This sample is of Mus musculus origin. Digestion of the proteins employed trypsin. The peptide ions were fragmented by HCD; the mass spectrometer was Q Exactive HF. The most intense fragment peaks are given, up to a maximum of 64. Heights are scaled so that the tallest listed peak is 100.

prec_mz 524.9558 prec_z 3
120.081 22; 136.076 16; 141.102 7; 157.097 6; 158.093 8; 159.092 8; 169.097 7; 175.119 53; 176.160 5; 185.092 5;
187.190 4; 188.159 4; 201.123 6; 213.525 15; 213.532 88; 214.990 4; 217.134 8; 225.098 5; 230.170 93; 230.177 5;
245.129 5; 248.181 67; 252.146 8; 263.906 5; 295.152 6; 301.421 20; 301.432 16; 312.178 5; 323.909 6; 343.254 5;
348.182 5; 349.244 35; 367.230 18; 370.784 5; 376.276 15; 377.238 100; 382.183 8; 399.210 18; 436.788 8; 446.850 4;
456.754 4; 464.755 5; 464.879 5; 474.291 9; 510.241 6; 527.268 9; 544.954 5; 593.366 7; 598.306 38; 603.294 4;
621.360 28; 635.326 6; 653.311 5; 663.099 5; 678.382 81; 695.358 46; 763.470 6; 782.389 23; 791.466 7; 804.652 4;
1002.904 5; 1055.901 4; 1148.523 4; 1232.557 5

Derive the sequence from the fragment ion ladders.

Charge 3+ and m/z 524.9558 put the neutral mass of the precursor at 1571.846 Da.

The y ions, taken from the C-terminus, build up from water plus a proton (19.018):
y1 175.119: +156.101 = R
y2 312.178: +137.059 = H
y3 399.210: +87.032 = S
y4 527.268: +128.058 = Q
y5 598.306: +71.038 = A
y6 695.358: +97.052 = P
y7 782.389: +87.031 = S
Intact peptide (MH+) less the final y ion: 790.46 = a gap that this step does not resolve

b fragments, read from the N-terminus, starting with one proton (1.007):
b1 377.238: +376.231 = F with the terminal +229.16
b2 474.291: +97.053 = P
b3 621.360: +147.069 = F
b4 678.382: +57.022 = G
b5 791.466: +113.084 = L/I

The match is the peptide [+229.1629]-FPFGISPAQSHR. Its calculated mass is 1571.841 Da. The masses do not tell L from I, so that choice is not read from the ladders.

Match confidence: secure
Peak labels: 120.08 [immonium F], 141.10 [int PA-CO], 157.10 [int SP-CO], 158.09 [y1-NH3], 169.10 [int PA], 175.12 [y1], 185.09 [int SP], 201.12 [int IS], 217.13 [int PF-CO], 225.10 [int SH], 230.17 [whole tag], 245.13 [int PF], 295.15 [y2-NH3], 312.18 [y2], 348.18 [y6++], 349.24 [a1], 377.24 [b1], 382.18 [y3-NH3], 399.21 [y3], 474.29 [b2], 510.24 [y4-NH3], 527.27 [y4], 593.37 [a3], 598.31 [y5], 621.36 [b3], 678.38 [b4], 695.36 [y6], 763.47 [a5], 782.39 [y7], 791.47 [b5]